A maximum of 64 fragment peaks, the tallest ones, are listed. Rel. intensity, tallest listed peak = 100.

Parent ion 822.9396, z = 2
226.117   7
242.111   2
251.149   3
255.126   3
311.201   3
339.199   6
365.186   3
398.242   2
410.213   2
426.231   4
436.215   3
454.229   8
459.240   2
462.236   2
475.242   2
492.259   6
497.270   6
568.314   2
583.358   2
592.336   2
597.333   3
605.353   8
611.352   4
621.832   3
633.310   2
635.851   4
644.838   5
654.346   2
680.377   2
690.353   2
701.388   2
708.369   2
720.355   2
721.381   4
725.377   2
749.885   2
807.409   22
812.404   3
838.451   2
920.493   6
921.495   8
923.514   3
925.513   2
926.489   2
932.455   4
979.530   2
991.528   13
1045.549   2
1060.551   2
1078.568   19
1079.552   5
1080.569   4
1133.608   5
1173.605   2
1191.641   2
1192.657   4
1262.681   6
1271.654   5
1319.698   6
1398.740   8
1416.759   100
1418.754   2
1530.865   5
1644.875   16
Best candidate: DLPGALSALSDLHAHK
How sure: 99%
Runners-up: none found
Mods: none; Formula: C72H117N21O23; Calculated mass: 1643.8631 Da; Explained intensity: 70%; Bond coverage: 12 of 15; Measured neutral mass: 1643.865 Da; Cleavage: one end was not made by the enzyme; Order not shown by the fragments: D1-L2, H13-H15
Fragment assignments: 492.259: y4, 605.353: y5, 807.409: y7, 920.493: y8, 991.528: y9, 1078.568: y10, 1191.641: y11, 1262.681: y12, 1319.698: y13, 1416.759: y14, 454.229: b5, 654.346: b7, 725.377: b8, 838.451: b9, 925.513: b10, 749.885: b15²⁺, 475.242: y4-NH3, 1060.551: y10-H2O, 1398.740: y14-H2O, 365.186: b4-H2O, 436.215: b5-H2O, 426.231: a5, 1644.875: parent, 226.117: int. PGA, 251.149: int. LH, 339.199: int. LPGA, 497.270: int. PGALSA

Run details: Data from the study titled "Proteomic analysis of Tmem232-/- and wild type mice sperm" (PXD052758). Derived from Mus musculus. Sample conditions: material: sperm from caudal epididymis; time: 8 weeks old; multiplexed genotypes: Tmem232 knockout and wild type. The proteins were cleaved with trypsin. Instrument = timsTOF Pro. The software merged each recognised isotope cluster into one peak at charge 1.